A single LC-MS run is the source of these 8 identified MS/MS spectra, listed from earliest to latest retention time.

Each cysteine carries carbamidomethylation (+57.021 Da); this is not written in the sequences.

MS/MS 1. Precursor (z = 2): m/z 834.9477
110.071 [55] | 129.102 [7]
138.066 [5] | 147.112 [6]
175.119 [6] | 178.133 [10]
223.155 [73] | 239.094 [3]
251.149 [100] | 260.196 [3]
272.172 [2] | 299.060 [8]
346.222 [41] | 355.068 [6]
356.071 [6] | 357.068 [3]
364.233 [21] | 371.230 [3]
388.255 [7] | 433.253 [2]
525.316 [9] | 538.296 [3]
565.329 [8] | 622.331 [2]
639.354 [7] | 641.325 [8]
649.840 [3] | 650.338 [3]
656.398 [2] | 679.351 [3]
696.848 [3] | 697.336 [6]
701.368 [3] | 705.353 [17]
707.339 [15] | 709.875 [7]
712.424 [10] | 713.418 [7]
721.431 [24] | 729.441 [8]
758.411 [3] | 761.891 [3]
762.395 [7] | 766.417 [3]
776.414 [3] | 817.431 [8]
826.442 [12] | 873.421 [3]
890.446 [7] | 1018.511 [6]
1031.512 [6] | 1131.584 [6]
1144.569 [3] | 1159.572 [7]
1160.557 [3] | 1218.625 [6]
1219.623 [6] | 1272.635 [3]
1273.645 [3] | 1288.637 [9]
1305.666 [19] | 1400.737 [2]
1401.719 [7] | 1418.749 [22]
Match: HLISSLQNHNHQLK
Estimated probability: 0.99
Fragment assignments: [(110.071, "imm. H"), (129.102, "y1-18"), (147.112, "y1"), (223.155, "a2"), (251.149, "b2"), (260.196, "y2"), (346.222, "b3-18"), (364.233, "b3"), (371.230, "y3-17"), (388.255, "y3"), (433.253, "b4-18"), (525.316, "y4"), (538.296, "b5"), (622.331, "y5-17"), (639.354, "y5"), (641.325, "b11^2"), (696.848, "b12-17^2"), (701.368, "y12-17^2"), (705.353, "b12^2"), (709.875, "y12^2"), (761.891, "b13^2"), (766.417, "y13^2"), (776.414, "y6"), (826.442, "parent-17^2"), (873.421, "y7-17"), (890.446, "y7"), (1018.511, "y8"), (1131.584, "y9"), (1144.569, "b10"), (1218.625, "y10"), (1219.623, "y10 M+1"), (1288.637, "y11-17"), (1305.666, "y11"), (1400.737, "y12-18"), (1401.719, "y12-17"), (1418.749, "y12")]

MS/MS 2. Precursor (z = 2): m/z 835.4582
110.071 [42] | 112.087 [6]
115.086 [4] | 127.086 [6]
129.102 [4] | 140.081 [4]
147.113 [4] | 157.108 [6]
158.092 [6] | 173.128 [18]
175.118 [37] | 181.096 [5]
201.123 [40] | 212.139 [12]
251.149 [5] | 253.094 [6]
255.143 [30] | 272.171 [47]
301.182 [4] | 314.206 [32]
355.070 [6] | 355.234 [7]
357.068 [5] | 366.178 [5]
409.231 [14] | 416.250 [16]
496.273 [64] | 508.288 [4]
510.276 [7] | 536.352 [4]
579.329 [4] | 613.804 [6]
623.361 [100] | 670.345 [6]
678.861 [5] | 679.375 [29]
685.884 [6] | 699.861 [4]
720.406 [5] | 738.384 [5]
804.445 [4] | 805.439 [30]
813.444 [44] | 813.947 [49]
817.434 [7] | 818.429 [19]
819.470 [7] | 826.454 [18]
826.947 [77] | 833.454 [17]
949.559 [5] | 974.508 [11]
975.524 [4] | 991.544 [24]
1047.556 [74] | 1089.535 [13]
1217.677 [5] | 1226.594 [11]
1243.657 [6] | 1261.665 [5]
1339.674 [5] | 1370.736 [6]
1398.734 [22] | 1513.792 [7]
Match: TVIIHDRPDITHPR
Estimated probability: 0.99
Fragment assignments: [(110.071, "imm. H"), (112.087, "imm. R-17"), (157.108, "y1-18"), (158.092, "y1-17"), (173.128, "a2"), (175.118, "y1"), (201.123, "b2"), (251.149, "int. IH"), (253.094, "int. HD"), (255.143, "y2-17"), (272.171, "y2"), (314.206, "b3"), (366.178, "int. IHD"), (409.231, "y3"), (496.273, "y8^2"), (510.276, "y4"), (613.804, "y10-17^2"), (623.361, "y5"), (670.345, "y11-17^2"), (678.861, "y11^2"), (679.375, "b6"), (738.384, "y6"), (817.434, "y7-18"), (826.454, "parent-18^2"), (826.947, "parent-17^2"), (974.508, "y8-17"), (991.544, "y8"), (1047.556, "b9"), (1089.535, "y9-17"), (1226.594, "y10-17"), (1339.674, "y11-17"), (1398.734, "b12")]

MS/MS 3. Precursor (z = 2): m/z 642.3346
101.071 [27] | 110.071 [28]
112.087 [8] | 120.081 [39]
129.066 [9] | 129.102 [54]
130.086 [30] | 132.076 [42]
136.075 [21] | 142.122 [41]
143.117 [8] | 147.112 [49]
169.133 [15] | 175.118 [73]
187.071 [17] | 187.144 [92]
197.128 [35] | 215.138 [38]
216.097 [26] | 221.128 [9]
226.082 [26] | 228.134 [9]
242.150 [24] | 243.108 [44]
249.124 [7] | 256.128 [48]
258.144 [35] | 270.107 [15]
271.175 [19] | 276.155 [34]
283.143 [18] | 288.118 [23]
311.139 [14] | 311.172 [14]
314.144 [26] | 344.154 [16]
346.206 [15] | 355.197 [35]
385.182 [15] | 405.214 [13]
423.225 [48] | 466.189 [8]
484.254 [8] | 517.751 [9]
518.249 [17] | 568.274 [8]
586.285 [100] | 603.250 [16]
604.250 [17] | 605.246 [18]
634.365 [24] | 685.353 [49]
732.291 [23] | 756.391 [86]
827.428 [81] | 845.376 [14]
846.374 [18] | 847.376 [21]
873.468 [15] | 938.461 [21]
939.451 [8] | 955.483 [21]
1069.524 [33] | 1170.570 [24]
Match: ITNQAAVYFEK
Estimated probability: 0.99
Fragment assignments: [(101.071, "imm. Q"), (120.081, "imm. F"), (129.102, "y1-18"), (130.086, "y1-17"), (136.075, "imm. Y"), (147.112, "y1"), (187.144, "a2"), (197.128, "b2-18"), (215.138, "b2"), (216.097, "int. TN"), (242.150, "int. AAV"), (243.108, "int. NQ"), (258.144, "y2-18"), (276.155, "y2"), (283.143, "int. YF-28"), (311.139, "int. YF"), (311.172, "b3-18"), (314.144, "int. NQA"), (344.154, "int. TNQ"), (385.182, "int. NQAA"), (405.214, "y3-18"), (423.225, "y3"), (568.274, "y4-18"), (586.285, "y4"), (685.353, "y5"), (756.391, "y6"), (827.428, "y7"), (938.461, "y8-17"), (955.483, "y8"), (1069.524, "y9"), (1170.570, "y10")]

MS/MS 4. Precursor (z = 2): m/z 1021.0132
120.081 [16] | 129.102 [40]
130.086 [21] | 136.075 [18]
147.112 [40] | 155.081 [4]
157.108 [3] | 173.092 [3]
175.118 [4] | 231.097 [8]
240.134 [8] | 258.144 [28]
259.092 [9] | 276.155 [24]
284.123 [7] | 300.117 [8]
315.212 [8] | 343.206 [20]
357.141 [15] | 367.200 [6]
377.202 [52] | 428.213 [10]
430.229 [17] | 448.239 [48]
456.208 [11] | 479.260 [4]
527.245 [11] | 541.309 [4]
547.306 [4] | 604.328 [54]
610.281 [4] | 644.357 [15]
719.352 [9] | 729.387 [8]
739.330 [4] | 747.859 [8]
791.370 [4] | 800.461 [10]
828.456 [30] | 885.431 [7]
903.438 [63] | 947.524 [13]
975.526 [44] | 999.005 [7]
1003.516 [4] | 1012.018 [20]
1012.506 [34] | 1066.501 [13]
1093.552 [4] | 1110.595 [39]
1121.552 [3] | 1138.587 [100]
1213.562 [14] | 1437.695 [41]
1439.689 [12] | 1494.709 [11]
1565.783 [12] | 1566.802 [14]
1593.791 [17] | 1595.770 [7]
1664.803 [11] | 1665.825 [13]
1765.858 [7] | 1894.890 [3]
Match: RSVPTSTVFYPSDGVATEK
Estimated probability: 0.99
Fragment assignments: [(120.081, "imm. F"), (129.102, "y1-18"), (130.086, "y1-17"), (136.075, "imm. Y"), (147.112, "y1"), (155.081, "int. AT-18"), (173.092, "int. AT"), (231.097, "int. TE"), (258.144, "y2-18"), (276.155, "y2"), (300.117, "int. PSD"), (315.212, "a3"), (343.206, "b3"), (357.141, "int. PSDG"), (377.202, "y3"), (430.229, "y4-18"), (448.239, "y4"), (456.208, "int. PSDGV"), (479.260, "b9-18^2"), (527.245, "int. PSDGVA"), (541.309, "b5"), (547.306, "y5"), (604.328, "y6"), (719.352, "y7"), (729.387, "b7"), (747.859, "b14^2"), (800.461, "a8"), (828.456, "b8"), (885.431, "y9-18"), (903.438, "y9"), (947.524, "a9"), (975.526, "b9"), (1012.018, "parent-18^2"), (1012.506, "parent-17^2"), (1066.501, "y10"), (1110.595, "a10"), (1121.552, "b10-17"), (1138.587, "b10"), (1213.562, "y11"), (1437.695, "b13"), (1494.709, "b14"), (1565.783, "a15"), (1593.791, "b15"), (1664.803, "b16"), (1765.858, "b17"), (1894.890, "b18")]

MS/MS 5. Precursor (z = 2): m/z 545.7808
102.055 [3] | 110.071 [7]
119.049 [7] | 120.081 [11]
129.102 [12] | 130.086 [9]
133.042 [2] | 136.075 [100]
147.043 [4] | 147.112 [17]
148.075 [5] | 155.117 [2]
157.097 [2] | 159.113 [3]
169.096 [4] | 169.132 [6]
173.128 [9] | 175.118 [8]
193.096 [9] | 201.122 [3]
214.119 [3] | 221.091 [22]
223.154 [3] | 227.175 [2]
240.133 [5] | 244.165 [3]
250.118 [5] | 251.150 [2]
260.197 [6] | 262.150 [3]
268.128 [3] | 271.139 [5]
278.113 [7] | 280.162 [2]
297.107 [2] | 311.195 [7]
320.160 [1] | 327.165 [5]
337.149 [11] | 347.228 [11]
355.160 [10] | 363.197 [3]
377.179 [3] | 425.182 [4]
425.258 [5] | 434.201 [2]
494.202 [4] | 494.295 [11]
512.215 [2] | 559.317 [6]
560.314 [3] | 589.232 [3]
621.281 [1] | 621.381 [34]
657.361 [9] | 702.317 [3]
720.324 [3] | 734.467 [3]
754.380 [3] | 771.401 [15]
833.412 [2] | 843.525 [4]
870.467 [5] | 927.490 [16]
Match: YGVNYFSIK
Estimated probability: 0.99
Fragment assignments: [(120.081, "imm. F"), (129.102, "y1-18"), (130.086, "y1-17"), (136.075, "imm. Y"), (147.112, "y1"), (157.097, "int. GV"), (173.128, "int. SI-28"), (193.096, "a2"), (201.122, "int. SI"), (214.119, "int. VN"), (221.091, "b2"), (250.118, "int. NY-28"), (260.197, "y2"), (271.139, "int. GVN"), (278.113, "int. NY"), (320.160, "b3"), (347.228, "y3"), (377.179, "int. VNY"), (425.182, "int. NYF"), (434.201, "b4"), (494.295, "y4"), (512.215, "int. NYFS"), (657.361, "y5"), (754.380, "y6-17"), (771.401, "y6"), (870.467, "y7"), (927.490, "y8")]

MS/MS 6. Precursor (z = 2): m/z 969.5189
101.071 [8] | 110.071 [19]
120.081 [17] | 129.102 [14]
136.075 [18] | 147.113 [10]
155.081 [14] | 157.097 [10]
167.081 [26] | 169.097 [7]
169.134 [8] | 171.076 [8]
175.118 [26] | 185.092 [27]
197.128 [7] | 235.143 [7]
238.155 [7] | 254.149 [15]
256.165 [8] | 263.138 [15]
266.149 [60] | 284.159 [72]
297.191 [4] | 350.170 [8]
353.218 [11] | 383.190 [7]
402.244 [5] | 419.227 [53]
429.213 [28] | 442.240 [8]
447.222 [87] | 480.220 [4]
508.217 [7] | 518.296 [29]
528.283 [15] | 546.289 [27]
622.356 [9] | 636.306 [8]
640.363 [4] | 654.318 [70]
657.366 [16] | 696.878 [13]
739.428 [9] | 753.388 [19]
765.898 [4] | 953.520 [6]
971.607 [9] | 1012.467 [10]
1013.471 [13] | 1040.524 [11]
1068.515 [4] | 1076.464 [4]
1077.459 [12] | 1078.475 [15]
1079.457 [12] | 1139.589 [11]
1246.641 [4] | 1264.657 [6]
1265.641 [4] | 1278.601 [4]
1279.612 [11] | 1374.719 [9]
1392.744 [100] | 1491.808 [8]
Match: PSVYVPGVVSTVVPDSAHK
Estimated probability: 0.99
Fragment assignments: [(110.071, "imm. H"), (129.102, "y1-18"), (136.075, "imm. Y"), (147.113, "y1"), (155.081, "int. PG"), (157.097, "a2"), (167.081, "b2-18"), (169.134, "int. VP-28"), (185.092, "b2"), (197.128, "int. VP"), (235.143, "int. VY-28"), (254.149, "int. VPG"), (256.165, "a3"), (263.138, "int. VY"), (266.149, "b3-18"), (284.159, "b3"), (350.170, "int. SVY"), (353.218, "int. VPGV"), (419.227, "a4"), (429.213, "b4-18"), (442.240, "y4"), (447.222, "b4"), (508.217, "int. PDSAH"), (518.296, "a5"), (528.283, "b5-18"), (546.289, "b5"), (636.306, "y6-18"), (654.318, "y6"), (696.878, "y14^2"), (753.388, "y7"), (1040.524, "y10"), (1139.589, "y11"), (1374.719, "y14-18"), (1392.744, "y14"), (1491.808, "y15")]

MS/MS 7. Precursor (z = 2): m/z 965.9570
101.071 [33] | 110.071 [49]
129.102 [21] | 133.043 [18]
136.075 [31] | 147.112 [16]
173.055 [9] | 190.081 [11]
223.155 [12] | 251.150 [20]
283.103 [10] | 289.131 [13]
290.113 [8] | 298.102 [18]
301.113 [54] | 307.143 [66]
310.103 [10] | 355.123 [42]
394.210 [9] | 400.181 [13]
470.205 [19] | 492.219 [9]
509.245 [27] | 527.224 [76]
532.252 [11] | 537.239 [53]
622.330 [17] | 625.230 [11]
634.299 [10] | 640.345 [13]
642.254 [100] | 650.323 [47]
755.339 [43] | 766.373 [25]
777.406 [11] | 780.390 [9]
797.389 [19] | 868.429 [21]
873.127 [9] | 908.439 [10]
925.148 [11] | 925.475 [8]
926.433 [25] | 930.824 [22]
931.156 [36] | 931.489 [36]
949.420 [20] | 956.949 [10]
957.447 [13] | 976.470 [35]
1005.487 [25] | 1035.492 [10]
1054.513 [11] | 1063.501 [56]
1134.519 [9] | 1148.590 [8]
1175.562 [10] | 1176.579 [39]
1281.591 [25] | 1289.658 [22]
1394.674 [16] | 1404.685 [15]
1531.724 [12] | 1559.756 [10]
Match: DGQVHLFEHILN[Deamidated]GYCK
Estimated probability: 0.99
Fragment assignments: [(101.071, "imm. Q"), (110.071, "imm. H"), (129.102, "y1-18"), (133.043, "imm. C(cam)"), (136.075, "imm. Y"), (147.112, "y1"), (173.055, "b2"), (223.155, "int. HL-28"), (251.150, "int. HL"), (283.103, "b3-18"), (289.131, "y2-18"), (290.113, "y2-17"), (301.113, "b3"), (307.143, "y2"), (400.181, "b4"), (470.205, "y3"), (509.245, "a5"), (527.224, "y4"), (532.252, "b9^2"), (537.239, "b5"), (622.330, "a6"), (625.230, "y5-17"), (642.254, "y5"), (650.323, "b6"), (755.339, "y6"), (766.373, "y12^2"), (797.389, "b7"), (868.429, "y7"), (908.439, "y15^2"), (926.433, "b8"), (956.949, "parent-18^2"), (957.447, "parent-17^2"), (1005.487, "y8"), (1035.492, "a9"), (1063.501, "b9"), (1134.519, "y9"), (1176.579, "b10"), (1281.591, "y10"), (1289.658, "b11"), (1394.674, "y11"), (1404.685, "b12"), (1531.724, "y12")]

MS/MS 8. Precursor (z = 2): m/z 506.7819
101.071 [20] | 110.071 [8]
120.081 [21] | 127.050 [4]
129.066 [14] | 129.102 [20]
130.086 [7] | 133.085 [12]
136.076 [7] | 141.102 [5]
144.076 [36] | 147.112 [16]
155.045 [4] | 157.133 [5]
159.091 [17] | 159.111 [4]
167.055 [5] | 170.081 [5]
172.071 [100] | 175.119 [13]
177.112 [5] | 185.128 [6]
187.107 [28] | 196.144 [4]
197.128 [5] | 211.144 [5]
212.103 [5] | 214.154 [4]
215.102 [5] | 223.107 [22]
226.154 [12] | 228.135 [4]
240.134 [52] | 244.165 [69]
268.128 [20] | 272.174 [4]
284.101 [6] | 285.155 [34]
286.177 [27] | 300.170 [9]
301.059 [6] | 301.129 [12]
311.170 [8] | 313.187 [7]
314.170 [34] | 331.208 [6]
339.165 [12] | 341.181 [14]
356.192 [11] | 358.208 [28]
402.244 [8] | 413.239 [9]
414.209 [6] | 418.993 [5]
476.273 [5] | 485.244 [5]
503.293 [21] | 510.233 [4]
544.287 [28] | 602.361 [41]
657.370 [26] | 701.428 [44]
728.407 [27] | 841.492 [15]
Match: [Carbamyl]-QLALWNPK
Estimated probability: 0.99
Fragment assignments: [(101.071, "imm. Q"), (129.102, "y1-18"), (130.086, "y1-17"), (144.076, "a1"), (147.112, "y1"), (157.133, "int. LA-28"), (159.091, "imm. W"), (172.071, "b1"), (185.128, "int. LA"), (212.103, "int. NP"), (226.154, "y2-18"), (244.165, "y2"), (268.128, "b2-17"), (272.174, "int. LW-28"), (285.155, "b2"), (300.170, "int. LW"), (301.129, "int. WN"), (339.165, "b3-17"), (341.181, "y3-17"), (356.192, "b3"), (358.208, "y3"), (414.209, "int. LWN"), (544.287, "y4"), (657.370, "y5"), (728.407, "y6"), (841.492, "y7")]

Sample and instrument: Species sampled: Homo sapiens. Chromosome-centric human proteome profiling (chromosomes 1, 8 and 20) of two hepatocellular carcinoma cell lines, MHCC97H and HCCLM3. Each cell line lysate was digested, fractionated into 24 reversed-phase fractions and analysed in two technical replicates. Recorded for this sample: run type: fraction series; strain: HCCLM3; material: cells; health: hepatocellular carcinoma; method: Q Exactive, data-dependent LC-MS/MS. Ion dissociation was performed by HCD.